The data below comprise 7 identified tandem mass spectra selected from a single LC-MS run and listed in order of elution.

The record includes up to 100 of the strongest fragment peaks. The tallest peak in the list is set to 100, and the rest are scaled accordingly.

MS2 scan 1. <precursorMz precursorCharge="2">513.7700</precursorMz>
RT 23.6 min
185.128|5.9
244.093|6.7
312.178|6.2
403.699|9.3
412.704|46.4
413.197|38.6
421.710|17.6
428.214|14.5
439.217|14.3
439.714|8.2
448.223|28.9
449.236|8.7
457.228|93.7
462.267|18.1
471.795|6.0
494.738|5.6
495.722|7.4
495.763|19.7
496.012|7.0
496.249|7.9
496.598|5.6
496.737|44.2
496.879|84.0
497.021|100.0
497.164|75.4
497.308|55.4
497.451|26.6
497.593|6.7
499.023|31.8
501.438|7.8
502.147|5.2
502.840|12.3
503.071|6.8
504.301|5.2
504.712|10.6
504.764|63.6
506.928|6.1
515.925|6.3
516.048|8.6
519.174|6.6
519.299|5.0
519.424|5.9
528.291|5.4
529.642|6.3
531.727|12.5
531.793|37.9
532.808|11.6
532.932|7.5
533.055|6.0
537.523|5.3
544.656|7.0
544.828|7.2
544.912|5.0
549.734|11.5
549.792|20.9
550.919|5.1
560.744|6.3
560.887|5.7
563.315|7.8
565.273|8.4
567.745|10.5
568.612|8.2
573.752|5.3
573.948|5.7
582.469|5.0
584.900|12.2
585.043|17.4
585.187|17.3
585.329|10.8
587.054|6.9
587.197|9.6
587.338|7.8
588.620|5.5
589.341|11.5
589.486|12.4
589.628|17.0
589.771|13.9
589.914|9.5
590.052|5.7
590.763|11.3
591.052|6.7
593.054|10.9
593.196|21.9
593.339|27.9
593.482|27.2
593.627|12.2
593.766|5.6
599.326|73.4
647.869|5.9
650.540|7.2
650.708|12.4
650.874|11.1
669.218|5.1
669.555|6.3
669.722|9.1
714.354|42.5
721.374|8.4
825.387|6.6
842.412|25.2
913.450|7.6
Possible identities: {"IAQDHRSSL": "99%"}
Fragment annotation:
y(4)	462.267
y(5)	599.326
y(6)	714.354
y(7)	842.412
y(7)(2+)	421.710
y(8)	913.450
y(8)(2+)	457.228
b(2)	185.128
b(4)	428.214
b(5)	565.273
b(6)	721.374
b(8)(2+)	448.223
y(7)-17	825.387
y(7)-18(2+)	412.704
y(7)-17(2+)	413.197
b(8)-18(2+)	439.217
b(8)-17(2+)	439.714
precursor-18(2+)	504.764

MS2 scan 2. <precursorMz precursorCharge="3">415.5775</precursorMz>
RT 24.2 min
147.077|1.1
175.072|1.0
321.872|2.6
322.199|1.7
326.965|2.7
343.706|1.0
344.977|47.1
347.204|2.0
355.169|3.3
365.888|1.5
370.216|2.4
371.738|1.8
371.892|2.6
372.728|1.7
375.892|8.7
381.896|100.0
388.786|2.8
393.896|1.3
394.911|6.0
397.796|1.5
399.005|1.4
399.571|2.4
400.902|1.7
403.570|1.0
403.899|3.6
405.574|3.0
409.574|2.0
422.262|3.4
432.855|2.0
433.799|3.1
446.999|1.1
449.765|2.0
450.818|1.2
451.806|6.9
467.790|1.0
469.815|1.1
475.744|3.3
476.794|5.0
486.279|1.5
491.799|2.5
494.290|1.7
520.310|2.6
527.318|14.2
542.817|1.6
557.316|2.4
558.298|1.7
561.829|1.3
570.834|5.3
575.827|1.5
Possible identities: {"SSARVGLARART": "90%"}
Fragment annotation:
y(3)	347.204
y(7)(2+)	372.728
y(8)(2+)	422.262
b(2)	175.072
b(6)	558.298
b(9)(2+)	449.765
y(4)-17	486.279
y(5)-17	557.316
y(9)-17(2+)	491.799
y(10)-17(2+)	527.318
y(11)-17(2+)	570.834
a(2)	147.077
precursor-18(3+)	409.574

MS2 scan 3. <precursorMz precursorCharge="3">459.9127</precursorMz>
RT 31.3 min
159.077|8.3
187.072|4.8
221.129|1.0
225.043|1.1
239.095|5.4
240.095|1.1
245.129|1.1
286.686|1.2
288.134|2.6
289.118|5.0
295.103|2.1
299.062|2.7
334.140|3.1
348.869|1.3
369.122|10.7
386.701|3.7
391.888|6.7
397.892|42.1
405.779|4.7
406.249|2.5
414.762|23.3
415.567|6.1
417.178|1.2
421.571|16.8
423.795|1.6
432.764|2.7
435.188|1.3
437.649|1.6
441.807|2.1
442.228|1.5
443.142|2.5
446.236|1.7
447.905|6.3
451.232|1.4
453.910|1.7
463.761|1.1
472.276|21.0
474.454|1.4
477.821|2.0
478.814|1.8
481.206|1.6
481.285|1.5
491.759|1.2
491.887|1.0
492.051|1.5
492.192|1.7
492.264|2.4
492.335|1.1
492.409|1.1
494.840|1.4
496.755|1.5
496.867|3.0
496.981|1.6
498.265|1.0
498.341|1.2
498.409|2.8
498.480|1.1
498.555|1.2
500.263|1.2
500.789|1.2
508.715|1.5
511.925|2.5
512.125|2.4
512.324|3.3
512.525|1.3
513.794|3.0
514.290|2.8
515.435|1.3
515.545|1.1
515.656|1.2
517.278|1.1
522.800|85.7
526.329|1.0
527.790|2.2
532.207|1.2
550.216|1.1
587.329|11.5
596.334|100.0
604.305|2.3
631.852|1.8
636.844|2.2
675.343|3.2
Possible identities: {"DAFTDQKIRQR": "99%"}
Fragment annotation:
y(4)(2+)	286.686
y(6)(2+)	414.762
y(7)(2+)	472.276
y(8)(2+)	522.800
y(8)(3+)	348.869
y(9)(2+)	596.334
y(9)(3+)	397.892
y(10)(2+)	631.852
y(10)(3+)	421.571
b(2)	187.072
b(3)	334.140
b(4)	435.188
b(5)	550.216
y(6)-17(2+)	406.249
y(7)-17(2+)	463.761
y(8)-18(2+)	513.794
y(8)-17(2+)	514.290
y(9)-18(2+)	587.329
b(4)-18	417.178
b(5)-18	532.207
a(2)	159.077
precursor-18(3+)	453.910

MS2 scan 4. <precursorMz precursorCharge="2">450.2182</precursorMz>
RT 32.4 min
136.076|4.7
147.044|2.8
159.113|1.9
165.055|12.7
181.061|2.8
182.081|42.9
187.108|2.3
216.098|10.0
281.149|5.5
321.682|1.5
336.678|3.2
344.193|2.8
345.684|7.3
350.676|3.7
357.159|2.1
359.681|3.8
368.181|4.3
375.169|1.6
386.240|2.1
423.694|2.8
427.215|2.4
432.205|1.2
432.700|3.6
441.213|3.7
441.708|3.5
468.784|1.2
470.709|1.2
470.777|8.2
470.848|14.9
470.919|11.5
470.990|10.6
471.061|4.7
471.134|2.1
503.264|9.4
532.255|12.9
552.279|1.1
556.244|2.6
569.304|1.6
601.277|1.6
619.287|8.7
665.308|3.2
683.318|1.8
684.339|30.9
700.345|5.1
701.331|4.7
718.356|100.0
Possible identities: {"SQKGMSVY": "99%"}
Fragment annotation:
y(1)	182.081
y(2)	281.149
y(3)	368.181
y(5)	556.244
y(6)	684.339
b(2)	216.098
b(3)	344.193
b(5)	532.255
b(6)	619.287
b(7)	718.356
b(7)(2+)	359.681
b(6)-18	601.277
b(7)-18	700.345
b(7)-17	701.331
b(7)-18(2+)	350.676
precursor-18(2+)	441.213
precursor-17(2+)	441.708
internal SV-28	159.113
internal SV	187.108
internal GMSV	375.169
immonium Y	136.076

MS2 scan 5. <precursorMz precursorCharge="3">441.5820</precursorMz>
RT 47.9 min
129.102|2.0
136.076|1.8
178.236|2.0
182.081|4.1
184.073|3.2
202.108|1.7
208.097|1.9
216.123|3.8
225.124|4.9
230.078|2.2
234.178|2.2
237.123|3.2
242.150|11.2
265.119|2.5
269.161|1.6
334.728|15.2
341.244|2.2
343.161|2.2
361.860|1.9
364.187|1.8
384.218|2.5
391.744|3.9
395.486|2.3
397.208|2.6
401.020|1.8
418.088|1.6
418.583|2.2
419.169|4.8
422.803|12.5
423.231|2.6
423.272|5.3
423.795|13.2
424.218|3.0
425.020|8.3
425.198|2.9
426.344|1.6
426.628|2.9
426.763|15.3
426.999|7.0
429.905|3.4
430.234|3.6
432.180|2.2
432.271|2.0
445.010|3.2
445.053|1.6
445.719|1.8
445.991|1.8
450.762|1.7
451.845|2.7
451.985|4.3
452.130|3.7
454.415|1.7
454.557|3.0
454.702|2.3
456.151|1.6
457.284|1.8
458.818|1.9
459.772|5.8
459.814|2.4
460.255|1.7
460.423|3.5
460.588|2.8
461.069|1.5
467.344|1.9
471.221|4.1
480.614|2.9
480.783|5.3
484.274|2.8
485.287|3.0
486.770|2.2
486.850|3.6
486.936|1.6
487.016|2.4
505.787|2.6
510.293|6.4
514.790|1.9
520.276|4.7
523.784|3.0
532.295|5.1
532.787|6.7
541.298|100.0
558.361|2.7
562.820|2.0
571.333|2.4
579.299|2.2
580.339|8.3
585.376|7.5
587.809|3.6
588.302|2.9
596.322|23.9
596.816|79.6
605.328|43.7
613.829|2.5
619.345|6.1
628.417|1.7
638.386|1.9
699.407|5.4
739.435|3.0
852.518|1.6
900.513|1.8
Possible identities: {"IQNDLTKLSKY": "99%"}
Fragment annotation:
y(1)	182.081
y(3)	397.208
y(4)	510.293
y(5)	638.386
y(6)	739.435
y(7)	852.518
y(7)(2+)	426.763
y(8)(2+)	484.274
y(9)(2+)	541.298
y(10)(2+)	605.328
b(2)	242.150
b(4)	471.221
b(10)(2+)	571.333
y(9)-18(2+)	532.295
y(9)-17(2+)	532.787
y(10)-18(2+)	596.322
y(10)-17(2+)	596.816
b(2)-17	225.124
b(10)-17(2+)	562.820
internal ND	230.078
internal NDL	343.161
immonium Y	136.076

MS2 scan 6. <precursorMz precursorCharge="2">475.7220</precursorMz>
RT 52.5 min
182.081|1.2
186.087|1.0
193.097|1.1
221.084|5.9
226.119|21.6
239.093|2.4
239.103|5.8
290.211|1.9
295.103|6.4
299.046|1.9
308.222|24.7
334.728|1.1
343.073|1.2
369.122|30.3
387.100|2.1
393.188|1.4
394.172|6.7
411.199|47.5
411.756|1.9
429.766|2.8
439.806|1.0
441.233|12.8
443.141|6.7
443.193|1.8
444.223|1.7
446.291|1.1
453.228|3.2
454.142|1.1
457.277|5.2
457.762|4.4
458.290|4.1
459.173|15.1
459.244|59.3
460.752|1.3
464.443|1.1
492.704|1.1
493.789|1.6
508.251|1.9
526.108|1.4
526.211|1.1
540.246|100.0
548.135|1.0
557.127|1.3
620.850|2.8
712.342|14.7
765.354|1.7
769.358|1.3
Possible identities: {"GQPQPGFGY": "99%"}
Fragment annotation:
y(1)	182.081
y(2)	239.103
y(4)	443.193
y(5)	540.246
y(7)	765.354
b(2)	186.087
b(4)	411.199
b(5)	508.251
b(7)	712.342
b(8)	769.358
b(4)-18	393.188
b(4)-17	394.172
internal QP	226.119

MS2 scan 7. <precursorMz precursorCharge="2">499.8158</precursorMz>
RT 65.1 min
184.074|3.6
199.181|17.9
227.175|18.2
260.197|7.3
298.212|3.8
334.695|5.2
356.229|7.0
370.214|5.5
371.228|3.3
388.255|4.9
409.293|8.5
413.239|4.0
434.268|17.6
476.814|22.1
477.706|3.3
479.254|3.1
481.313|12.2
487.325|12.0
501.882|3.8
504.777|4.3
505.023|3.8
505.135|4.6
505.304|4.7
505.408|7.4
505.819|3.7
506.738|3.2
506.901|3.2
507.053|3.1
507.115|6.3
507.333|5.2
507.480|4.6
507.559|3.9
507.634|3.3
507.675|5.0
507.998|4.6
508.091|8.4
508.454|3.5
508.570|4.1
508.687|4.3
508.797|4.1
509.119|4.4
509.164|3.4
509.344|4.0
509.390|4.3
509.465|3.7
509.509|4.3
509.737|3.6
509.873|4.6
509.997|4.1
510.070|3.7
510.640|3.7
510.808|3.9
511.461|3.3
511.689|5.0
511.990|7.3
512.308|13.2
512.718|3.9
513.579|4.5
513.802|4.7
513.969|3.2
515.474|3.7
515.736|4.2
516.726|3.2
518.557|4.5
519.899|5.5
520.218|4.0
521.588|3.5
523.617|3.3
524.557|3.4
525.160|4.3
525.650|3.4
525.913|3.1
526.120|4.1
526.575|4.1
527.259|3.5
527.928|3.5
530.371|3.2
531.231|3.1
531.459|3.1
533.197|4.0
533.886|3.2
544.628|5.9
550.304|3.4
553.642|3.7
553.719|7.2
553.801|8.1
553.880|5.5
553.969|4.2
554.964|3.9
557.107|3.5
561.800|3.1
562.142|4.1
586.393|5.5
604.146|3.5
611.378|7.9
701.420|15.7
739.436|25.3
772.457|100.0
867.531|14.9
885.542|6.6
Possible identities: {"ILADVVQKL": "99%"}
Fragment annotation:
y(2)	260.197
y(3)	388.255
y(4)	487.325
y(5)	586.393
y(6)	701.420
y(7)	772.457
y(8)	885.542
b(2)	227.175
b(3)	298.212
b(4)	413.239
b(5)	512.308
b(6)	611.378
b(7)	739.436
b(8)	867.531
b(8)(2+)	434.268
y(3)-17	371.228
a(2)	199.181
internal VQK	356.229

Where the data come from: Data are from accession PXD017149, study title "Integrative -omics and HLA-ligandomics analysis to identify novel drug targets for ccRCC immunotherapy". The sample material stems from Homo sapiens. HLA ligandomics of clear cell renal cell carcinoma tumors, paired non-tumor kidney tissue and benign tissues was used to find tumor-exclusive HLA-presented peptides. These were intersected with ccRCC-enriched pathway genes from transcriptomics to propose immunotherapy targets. Recorded for this sample: material: non-tumor kidney tissue; clinical group: non-tumor tissue of ccRCC patient. The peptides under study were measured in the absence of a protease digestion step. The spectra come from LTQ Orbitrap, and fragmentation was by CID.